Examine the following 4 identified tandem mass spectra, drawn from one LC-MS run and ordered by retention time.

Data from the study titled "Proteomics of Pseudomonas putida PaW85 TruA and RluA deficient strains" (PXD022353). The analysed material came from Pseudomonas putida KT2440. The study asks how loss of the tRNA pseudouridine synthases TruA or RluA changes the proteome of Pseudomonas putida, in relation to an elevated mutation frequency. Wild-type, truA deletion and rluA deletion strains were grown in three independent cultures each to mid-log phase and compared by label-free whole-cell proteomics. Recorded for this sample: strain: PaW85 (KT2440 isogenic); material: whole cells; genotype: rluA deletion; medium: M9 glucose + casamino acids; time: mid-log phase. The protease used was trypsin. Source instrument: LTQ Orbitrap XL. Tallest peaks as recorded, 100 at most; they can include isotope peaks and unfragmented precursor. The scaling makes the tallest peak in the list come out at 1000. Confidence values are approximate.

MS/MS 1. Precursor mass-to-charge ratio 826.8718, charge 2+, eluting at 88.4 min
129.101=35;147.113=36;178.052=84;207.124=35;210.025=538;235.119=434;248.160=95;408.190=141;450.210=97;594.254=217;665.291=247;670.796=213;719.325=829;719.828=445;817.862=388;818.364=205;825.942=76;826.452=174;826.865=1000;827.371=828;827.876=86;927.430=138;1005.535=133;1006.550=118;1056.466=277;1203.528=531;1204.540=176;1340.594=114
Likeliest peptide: GGTPHFEYVAGEC[+57.0215]TK
Posterior probability: 0.99
Lower-ranked matches: none
Peak annotations:
m/z 129.10: y1-H2O
m/z 147.11: y1
m/z 207.12: internal PH-CO
m/z 235.12: internal PH
m/z 248.16: y2
m/z 408.19: y3
m/z 450.21: b5
m/z 594.25: y5
m/z 665.29: y6
m/z 670.80: y11++
m/z 719.33: y12++
m/z 719.83: y12++ 13C
m/z 817.86: p-H2O++
m/z 818.36: p-H2O++ 13C
m/z 826.87: p++
m/z 827.37: p++ 13C
m/z 827.88: p++ 13C2
m/z 927.43: y8
m/z 1056.47: y9
m/z 1203.53: y10
m/z 1204.54: y10 13C
m/z 1340.59: y11

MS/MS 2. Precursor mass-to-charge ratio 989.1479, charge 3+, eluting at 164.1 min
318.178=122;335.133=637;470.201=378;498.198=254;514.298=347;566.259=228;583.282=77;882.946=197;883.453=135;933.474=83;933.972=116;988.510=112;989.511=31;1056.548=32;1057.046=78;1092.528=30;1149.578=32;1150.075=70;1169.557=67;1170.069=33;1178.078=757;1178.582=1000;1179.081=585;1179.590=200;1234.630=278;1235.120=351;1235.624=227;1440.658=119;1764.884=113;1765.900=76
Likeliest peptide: YGNYIGGEFVTPVKGQYFENTSPVNGK
Posterior probability: 0.90
Lower-ranked matches: none
Peak annotations:
m/z 318.18: y3
m/z 335.13: b3
m/z 470.20: a4
m/z 498.20: b4
m/z 514.30: y5
m/z 882.95: y16++
m/z 883.45: y16++ 13C
m/z 933.47: y17++
m/z 933.97: y17++ 13C
m/z 1056.55: y19++
m/z 1057.05: y19++ 13C
m/z 1092.53: y10
m/z 1149.58: y21++
m/z 1150.08: y21++ 13C
m/z 1169.56: y22-NH3++
m/z 1178.08: y22++
m/z 1178.58: y22++ 13C
m/z 1179.08: y22++ 13C2
m/z 1179.59: y22++ 13C3
m/z 1234.63: y23++
m/z 1440.66: y13
m/z 1764.88: y16
m/z 1765.90: y16 13C

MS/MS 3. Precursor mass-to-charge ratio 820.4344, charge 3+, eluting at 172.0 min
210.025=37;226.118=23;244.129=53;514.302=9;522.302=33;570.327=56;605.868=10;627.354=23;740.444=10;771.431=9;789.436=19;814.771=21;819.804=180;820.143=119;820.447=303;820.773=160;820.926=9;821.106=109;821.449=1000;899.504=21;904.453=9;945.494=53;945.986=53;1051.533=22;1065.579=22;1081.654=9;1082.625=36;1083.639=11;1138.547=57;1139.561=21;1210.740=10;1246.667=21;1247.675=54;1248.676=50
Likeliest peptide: KDNLVGPLIDKQSFDAMQGALAK
Posterior probability: 0.90
Lower-ranked matches: none
Peak annotations:
m/z 226.12: b2-H2O
m/z 244.13: b2
m/z 570.33: b5
m/z 627.35: b6
m/z 789.44: y8
m/z 814.77: p-NH3+++
m/z 904.45: y9
m/z 945.49: y18++
m/z 1051.53: y10
m/z 1065.58: b10
m/z 1138.55: y11

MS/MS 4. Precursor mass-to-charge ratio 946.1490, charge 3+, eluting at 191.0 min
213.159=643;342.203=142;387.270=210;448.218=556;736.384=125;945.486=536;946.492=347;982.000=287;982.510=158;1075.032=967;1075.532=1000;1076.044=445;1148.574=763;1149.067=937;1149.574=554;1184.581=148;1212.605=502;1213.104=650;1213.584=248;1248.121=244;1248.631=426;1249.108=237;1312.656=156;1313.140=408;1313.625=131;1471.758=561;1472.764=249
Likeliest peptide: VLEAGAFGETYNIGGWNEKANIDIVR
Posterior probability: 0.90
Lower-ranked matches: none
Peak annotations:
m/z 213.16: b2
m/z 342.20: b3
m/z 387.27: y3
m/z 448.22: internal YNIG
m/z 736.38: y13++
m/z 982.00: y17++
m/z 982.51: y17++ 13C
m/z 1075.03: y19++
m/z 1075.53: y19++ 13C
m/z 1148.57: y20++
m/z 1149.07: y20++ 13C
m/z 1149.57: y20++ 13C2
m/z 1212.61: y22++
m/z 1213.10: y22++ 13C
m/z 1248.12: y23++
m/z 1248.63: y23++ 13C
m/z 1471.76: y13
m/z 1472.76: y13 13C